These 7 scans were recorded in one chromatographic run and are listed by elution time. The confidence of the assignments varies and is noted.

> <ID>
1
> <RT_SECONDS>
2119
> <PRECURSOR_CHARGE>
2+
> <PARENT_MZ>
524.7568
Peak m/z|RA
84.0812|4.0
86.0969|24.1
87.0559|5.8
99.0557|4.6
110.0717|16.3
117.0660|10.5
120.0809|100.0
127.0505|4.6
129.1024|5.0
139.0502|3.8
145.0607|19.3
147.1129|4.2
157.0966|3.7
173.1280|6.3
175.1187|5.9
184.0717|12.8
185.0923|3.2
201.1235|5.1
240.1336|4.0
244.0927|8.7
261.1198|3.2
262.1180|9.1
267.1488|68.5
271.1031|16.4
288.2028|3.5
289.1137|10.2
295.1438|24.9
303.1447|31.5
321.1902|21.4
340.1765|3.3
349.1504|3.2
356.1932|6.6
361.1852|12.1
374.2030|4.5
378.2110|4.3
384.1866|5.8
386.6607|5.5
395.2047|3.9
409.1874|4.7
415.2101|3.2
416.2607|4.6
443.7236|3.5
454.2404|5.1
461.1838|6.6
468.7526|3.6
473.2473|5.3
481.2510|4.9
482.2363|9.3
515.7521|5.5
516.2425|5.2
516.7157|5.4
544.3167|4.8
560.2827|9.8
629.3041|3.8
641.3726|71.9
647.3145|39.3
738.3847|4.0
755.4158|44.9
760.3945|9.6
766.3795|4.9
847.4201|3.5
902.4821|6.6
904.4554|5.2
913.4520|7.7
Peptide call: GSGSISSGFHL
Assignment confidence: 99%
What each peak is:
- immonium F, 120.0809
- y6, 647.3145
- immonium L/I, 86.0969
- b2, 145.0607
- b4-H2O, 271.1031
- immonium H, 110.0717
- b3-H2O, 184.0717
- a2, 117.0660
- b4, 289.1137
- y5, 560.2827
- y7, 760.3945
- SI-CO internal, 173.1280
- b5-H2O, 384.1866
- precursor-H2O 2+, 515.7521
- y4, 473.2473
- precursor-NH3 2+, 516.2425
- y9, 904.4554
- SI internal, 201.1235
- b2-H2O, 127.0505
- y6-H2O, 629.3041
- y9-H2O 2+, 443.7236
- y8, 847.4201
- a4, 261.1198
- y8-H2O 2+, 415.2101

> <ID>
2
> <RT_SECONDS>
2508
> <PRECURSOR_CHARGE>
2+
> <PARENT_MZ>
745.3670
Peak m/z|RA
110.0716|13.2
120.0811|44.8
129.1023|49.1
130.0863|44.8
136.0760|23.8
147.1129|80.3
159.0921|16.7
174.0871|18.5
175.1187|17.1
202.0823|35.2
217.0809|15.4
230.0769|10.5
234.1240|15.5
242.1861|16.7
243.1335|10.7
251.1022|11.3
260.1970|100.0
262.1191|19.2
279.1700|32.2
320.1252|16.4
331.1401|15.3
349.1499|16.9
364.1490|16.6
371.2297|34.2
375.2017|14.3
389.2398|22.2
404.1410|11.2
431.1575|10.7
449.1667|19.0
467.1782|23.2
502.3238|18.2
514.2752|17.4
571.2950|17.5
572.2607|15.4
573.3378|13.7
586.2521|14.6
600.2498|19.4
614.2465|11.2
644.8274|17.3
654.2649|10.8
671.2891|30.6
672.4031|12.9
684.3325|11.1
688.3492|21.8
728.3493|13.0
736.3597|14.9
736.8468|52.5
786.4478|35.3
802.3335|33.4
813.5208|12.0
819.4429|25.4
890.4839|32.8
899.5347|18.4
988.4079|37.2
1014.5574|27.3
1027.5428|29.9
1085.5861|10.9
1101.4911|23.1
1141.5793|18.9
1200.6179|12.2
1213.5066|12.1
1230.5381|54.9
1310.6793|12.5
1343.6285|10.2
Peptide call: SSNDADINVDAVIR as its M+1 isotope
Assignment confidence: 90%
What each peak is:
- y7, 786.4478
- y9, 1014.5574
- y8, 899.5347
- y1, 175.1187
- precursor-NH3 2+, 736.3597
- y5, 573.3378
- y6, 672.4031
- y11, 1200.6179
- b4, 404.1410
- y10, 1085.5861

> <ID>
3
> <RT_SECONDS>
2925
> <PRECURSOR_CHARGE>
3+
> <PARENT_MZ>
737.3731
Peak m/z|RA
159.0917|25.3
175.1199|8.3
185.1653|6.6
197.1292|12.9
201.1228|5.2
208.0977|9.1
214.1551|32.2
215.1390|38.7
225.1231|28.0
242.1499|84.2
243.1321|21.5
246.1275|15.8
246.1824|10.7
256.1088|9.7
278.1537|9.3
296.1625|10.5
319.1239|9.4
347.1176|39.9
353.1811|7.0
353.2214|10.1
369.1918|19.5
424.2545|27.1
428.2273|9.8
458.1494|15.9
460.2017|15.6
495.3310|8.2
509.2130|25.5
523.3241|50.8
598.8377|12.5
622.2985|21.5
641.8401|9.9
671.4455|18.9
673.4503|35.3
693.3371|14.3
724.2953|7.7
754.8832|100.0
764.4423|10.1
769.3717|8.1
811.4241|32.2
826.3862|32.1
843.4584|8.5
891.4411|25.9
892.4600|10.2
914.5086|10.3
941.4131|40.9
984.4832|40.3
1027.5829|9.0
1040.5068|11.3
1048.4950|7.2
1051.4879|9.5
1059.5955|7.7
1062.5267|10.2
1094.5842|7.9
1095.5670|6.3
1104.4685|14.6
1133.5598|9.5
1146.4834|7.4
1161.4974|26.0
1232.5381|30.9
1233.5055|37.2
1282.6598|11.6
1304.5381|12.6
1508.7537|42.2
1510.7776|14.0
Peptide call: IQWC[Carbamidomethyl]LPESTSDKYNLQVK as its M+1 isotope
Assignment confidence: 99%
What each peak is:
- y13 2+, 754.8832
- b2, 242.1499
- y13, 1508.7537
- y16 2+, 984.4832
- a2, 214.1551
- y14 2+, 811.4241
- b2-NH3, 225.1231
- y15 2+, 891.4411
- immonium W, 159.0917
- WC[Carbamidomethyl]L internal, 460.2017
- y11, 1282.6598
- y2, 246.1824
- y6, 764.4423
- y11 2+, 641.8401
- b3, 428.2273
- y9, 1094.5842
- y17 2+, 1048.4950

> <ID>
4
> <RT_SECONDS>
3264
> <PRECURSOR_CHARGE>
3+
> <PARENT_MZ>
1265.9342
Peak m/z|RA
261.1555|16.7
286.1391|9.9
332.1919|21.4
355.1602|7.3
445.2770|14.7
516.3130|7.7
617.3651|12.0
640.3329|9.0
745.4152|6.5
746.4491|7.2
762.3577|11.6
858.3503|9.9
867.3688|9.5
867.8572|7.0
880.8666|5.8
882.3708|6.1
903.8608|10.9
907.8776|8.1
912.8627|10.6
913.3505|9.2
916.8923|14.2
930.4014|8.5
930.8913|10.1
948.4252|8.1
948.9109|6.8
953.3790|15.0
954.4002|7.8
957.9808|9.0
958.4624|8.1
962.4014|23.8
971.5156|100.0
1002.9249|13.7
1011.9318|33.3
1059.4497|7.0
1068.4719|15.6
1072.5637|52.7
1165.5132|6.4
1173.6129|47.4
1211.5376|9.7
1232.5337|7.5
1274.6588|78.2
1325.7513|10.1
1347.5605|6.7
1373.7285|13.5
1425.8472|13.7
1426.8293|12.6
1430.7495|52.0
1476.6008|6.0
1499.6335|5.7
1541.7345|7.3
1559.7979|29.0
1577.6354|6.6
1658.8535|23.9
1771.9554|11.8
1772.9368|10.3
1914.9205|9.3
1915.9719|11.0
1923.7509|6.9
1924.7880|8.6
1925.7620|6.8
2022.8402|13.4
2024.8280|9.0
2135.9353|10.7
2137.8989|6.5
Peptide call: YTC[Carbamidomethyl]VATNEHGVDETSC[Carbamidomethyl]VVIVEGVTTTPEQTALANK as its M+2 isotope
Assignment confidence: 99%
What each peak is:
- y9, 971.5156
- y12, 1274.6588
- y10, 1072.5637
- y14, 1430.7495
- y11, 1173.6129
- b18 2+, 1011.9318
- y15, 1559.7979
- y16, 1658.8535
- b17 2+, 962.4014
- y3, 332.1919
- y2, 261.1555
- b19 2+, 1068.4719
- b17-H2O 2+, 953.3790
- y4, 445.2770
- b18-H2O 2+, 1002.9249
- y13, 1373.7285
- b18, 2022.8402
- y6, 617.3651
- y17, 1771.9554
- b16-H2O 2+, 903.8608
- b19, 2135.9353
- b16 2+, 912.8627
- VEG internal, 286.1391
- PEQTAL internal, 640.3329
- y5, 516.3130
- b11, 1232.5337
- PEQ internal, 355.1602
- b12, 1347.5605
- b14, 1577.6354
- y7, 745.4152
- b13, 1476.6008

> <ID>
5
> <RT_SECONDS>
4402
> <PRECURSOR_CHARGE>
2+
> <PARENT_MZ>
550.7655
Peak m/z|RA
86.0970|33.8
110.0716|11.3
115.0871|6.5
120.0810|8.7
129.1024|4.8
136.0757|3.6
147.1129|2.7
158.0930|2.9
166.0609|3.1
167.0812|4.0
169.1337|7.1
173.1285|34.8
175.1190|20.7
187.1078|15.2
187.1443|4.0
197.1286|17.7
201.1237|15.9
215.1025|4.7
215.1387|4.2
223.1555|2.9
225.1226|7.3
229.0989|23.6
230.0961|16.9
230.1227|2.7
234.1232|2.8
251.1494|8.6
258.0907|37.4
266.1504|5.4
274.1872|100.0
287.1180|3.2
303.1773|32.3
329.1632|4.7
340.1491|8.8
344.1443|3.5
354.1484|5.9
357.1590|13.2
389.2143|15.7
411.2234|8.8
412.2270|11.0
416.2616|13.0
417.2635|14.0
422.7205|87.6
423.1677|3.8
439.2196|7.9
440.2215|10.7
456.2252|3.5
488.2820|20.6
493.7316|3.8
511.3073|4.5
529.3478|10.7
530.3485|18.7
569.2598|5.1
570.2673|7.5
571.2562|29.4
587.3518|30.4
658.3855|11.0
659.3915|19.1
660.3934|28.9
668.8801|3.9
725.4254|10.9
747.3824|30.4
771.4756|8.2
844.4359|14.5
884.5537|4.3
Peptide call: C[Pyro-carbamidomethyl]LPC[Carbamidomethyl]VVDVR
Assignment confidence: 75%
What each peak is:
- y2, 274.1872
- y7 2+, 422.7205
- PC[Carbamidomethyl] internal, 258.0907
- immonium L/I, 86.0970
- y6, 747.3824
- y5, 587.3518
- PC[Carbamidomethyl]VVD internal, 571.2562
- a2, 229.0989
- y1, 175.1190
- y4, 488.2820
- PC[Carbamidomethyl]-CO internal, 230.0961
- y3, 389.2143
- VD-CO internal, 187.1078
- y7, 844.4359
- PC[Carbamidomethyl]V internal, 357.1590
- b3, 354.1484
- VD internal, 215.1025
- PC[Carbamidomethyl]VV internal, 456.2252
- y1-NH3, 158.0930

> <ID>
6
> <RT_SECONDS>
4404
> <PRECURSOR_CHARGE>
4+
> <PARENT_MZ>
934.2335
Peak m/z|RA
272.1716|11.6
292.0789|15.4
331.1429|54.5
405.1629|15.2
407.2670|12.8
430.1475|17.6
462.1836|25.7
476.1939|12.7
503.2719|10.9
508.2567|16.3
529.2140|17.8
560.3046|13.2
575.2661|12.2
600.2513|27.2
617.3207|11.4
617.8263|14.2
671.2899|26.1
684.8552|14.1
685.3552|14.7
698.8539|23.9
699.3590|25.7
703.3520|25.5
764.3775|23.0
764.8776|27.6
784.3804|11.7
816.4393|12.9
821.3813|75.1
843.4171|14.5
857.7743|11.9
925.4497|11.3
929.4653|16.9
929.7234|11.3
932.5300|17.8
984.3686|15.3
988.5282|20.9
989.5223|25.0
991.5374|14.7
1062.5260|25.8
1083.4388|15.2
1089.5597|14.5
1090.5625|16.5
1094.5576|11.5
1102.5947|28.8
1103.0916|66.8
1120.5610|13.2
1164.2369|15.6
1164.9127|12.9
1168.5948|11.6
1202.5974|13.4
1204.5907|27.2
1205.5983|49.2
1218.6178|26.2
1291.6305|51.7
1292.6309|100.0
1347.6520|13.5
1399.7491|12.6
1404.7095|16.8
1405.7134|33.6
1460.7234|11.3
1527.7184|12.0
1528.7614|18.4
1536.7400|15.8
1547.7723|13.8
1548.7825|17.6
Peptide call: KLMGVLPDHQNYMPPVLIHSLEGVQLPTDFDAR as its M+3 isotope
Assignment confidence: 90%
What each peak is:
- y7, 821.3813
- y20 2+ M+1, 1103.0916
- y20 2+, 1102.5947
- b13 2+ M+1, 764.8776
- y11, 1218.6178
- y9, 1062.5260
- b12 2+ M+1, 699.3590
- b12 2+, 698.8539
- b13 2+, 764.3775
- y14 M+1, 1548.7825
- y4, 508.2567
- y27-NH3 2+, 1536.7400
- b9, 991.5374
- b11 2+ M+1, 617.8263
- y14, 1547.7723
- y12, 1347.6520
- b10 2+, 560.3046
- PPVL internal, 407.2670
- b13, 1527.7184
- b11 2+, 617.3207
- y13, 1460.7234

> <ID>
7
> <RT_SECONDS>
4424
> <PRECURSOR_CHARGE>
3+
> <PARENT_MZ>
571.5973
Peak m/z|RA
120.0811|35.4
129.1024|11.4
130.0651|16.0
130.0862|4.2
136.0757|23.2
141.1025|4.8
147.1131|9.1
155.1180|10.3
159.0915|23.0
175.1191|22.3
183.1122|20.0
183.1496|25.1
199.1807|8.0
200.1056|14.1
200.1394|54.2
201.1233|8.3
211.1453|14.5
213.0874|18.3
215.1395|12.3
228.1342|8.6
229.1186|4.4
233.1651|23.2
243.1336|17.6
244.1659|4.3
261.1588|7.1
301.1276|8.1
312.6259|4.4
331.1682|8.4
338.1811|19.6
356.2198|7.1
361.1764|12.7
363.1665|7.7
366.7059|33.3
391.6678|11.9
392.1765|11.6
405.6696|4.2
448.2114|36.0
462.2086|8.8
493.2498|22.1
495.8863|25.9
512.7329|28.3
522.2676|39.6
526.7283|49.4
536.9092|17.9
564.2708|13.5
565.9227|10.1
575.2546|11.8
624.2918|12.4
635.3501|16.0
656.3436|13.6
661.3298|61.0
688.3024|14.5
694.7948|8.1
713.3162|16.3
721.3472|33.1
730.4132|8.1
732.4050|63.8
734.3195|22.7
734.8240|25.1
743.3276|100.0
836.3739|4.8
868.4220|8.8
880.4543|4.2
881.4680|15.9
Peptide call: AQYLDVWDPMGFNR as its M+1 isotope
Assignment confidence: 75%
What each peak is:
- immonium F, 120.0811
- y6, 721.3472
- immonium Y, 136.0757
- immonium W, 159.0915
- y1, 175.1191
- y4, 493.2498
- b2, 200.1056
- y6 2+, 361.1764
- y5, 624.2918
- b3, 363.1665
- y7, 836.3739

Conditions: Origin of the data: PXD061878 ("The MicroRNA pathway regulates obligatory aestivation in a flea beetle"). The sample was obtained from Psylliodes chrysocephalus. Conditions of this sample: material: whole body, adult females (pool of 4). Digestion: trypsin. Instrument used: Q Exactive. Fragmentation used: HCD.